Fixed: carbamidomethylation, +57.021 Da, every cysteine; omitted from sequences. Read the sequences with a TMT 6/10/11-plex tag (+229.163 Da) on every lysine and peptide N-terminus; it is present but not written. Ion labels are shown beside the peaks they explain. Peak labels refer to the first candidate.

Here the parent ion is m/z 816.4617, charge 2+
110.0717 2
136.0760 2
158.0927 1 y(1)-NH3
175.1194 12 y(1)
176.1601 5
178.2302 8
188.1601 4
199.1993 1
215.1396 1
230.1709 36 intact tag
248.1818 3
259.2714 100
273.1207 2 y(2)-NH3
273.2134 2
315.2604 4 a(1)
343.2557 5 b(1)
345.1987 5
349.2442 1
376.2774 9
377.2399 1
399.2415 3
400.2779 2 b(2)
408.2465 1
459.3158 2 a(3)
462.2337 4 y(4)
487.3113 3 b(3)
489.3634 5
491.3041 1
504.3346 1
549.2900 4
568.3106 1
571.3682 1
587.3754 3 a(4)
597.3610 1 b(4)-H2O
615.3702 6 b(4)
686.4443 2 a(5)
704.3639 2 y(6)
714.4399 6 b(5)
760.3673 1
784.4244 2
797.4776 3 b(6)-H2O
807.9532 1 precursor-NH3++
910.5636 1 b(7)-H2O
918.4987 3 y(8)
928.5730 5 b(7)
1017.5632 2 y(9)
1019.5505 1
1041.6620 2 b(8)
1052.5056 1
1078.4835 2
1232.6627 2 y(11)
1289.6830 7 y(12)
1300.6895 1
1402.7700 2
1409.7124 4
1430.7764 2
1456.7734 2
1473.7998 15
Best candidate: LGSQVTIIETADR (almost certain)
Mods: only the fixed ones
Explained intensity: 37%
Protein match: Dihydrolipoyl dehydrogenase (acoL, O34324)
Protein positions: 192-204
Stretches of unproven order: T6-I7, T10-D12

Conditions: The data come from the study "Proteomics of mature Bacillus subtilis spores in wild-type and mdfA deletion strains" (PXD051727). The material is from Bacillus subtilis PY79. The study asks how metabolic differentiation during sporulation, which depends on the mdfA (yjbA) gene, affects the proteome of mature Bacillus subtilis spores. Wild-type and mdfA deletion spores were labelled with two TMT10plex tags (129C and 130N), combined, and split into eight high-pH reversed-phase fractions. Experimental condition: strain: PY79; material: mature spores; extract: high pH reversed-phase peptide fraction; fraction: 3. Digestion was done with trypsin. The spectra were recorded on Orbitrap Fusion.